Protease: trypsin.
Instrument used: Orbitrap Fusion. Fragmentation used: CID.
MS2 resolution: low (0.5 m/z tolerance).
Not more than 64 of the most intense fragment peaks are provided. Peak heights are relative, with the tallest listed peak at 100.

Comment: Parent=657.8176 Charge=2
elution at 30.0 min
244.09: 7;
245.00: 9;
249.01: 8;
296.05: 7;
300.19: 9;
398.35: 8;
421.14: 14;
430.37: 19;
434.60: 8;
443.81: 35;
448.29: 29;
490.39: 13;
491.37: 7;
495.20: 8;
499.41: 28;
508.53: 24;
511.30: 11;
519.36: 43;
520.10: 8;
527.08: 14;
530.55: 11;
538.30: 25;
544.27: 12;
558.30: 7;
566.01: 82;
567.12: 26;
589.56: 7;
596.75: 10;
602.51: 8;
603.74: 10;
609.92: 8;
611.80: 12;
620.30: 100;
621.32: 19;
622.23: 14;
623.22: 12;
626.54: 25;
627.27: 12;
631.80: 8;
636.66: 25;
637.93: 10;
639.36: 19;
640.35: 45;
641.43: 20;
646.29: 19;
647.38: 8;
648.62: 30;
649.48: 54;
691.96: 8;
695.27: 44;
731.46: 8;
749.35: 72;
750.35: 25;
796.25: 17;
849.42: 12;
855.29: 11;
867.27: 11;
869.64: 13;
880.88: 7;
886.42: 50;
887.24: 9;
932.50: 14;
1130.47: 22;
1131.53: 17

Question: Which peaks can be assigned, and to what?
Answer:
448.29 → y3
519.36 → y4
620.30 → y5
749.35 → y6
886.42 → y7
443.81 → y7²⁺
1130.47 → y9
566.01 → y9²⁺
300.19 → b3
695.27 → b6
796.25 → b7
867.27 → b8
731.46 → y6-H2O
849.42 → b8-H2O
621.32 → y5 M+1
750.35 → y6 M+1
887.24 → y7 M+1
1131.53 → y9 M+1

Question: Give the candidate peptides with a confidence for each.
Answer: ALDEHETALC(cam)R (high)